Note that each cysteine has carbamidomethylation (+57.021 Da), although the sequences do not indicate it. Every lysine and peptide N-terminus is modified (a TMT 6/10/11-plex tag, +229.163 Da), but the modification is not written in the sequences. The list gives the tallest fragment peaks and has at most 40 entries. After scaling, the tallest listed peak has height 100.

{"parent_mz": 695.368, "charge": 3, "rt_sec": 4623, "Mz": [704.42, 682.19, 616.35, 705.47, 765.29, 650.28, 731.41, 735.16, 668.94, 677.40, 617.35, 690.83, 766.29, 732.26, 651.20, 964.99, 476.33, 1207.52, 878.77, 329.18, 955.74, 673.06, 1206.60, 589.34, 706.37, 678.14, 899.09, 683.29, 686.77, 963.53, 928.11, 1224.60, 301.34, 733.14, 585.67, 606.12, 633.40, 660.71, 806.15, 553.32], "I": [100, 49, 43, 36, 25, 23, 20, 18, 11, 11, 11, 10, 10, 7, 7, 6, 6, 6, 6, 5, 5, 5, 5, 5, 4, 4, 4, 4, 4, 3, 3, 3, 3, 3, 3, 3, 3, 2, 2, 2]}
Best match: VFLDPNTLSDDGTVALR with a sodium ion in place of a proton (+21.982 Da); the site is not settled (prob. 90%)
Organism: Mus musculus
Peaks accounted for: 301.34 [a1] | 329.18 [b1] | 476.33 [b2] | 589.34 [b3] | 616.35 [y6] | 617.35 [y6 isotope] | 633.40 [y12-H2O^2] | 677.40 [b10^2] | 690.83 [y13^2] | 704.42 [b4] | 705.47 [b4 isotope] | 731.41 [y7] | 732.26 [y7 isotope] | 735.16 [b11^2] | 899.09 [b15^2]

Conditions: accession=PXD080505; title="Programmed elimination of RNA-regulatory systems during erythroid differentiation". Organisms in this study: Homo sapiens and Mus musculus. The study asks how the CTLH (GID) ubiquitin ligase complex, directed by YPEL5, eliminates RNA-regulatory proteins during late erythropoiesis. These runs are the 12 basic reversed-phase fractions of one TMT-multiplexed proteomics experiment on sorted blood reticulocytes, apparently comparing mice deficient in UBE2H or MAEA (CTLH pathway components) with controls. Recorded for this sample: material: sorted blood reticulocytes; method: TMT multiplexed, SPS-MS3 with FAIMS; fraction: BPRP fraction 08. The proteins were cleaved with trypsin. Fragmentation technique: CID. Expect fragment mass errors of up to 0.5 m/z.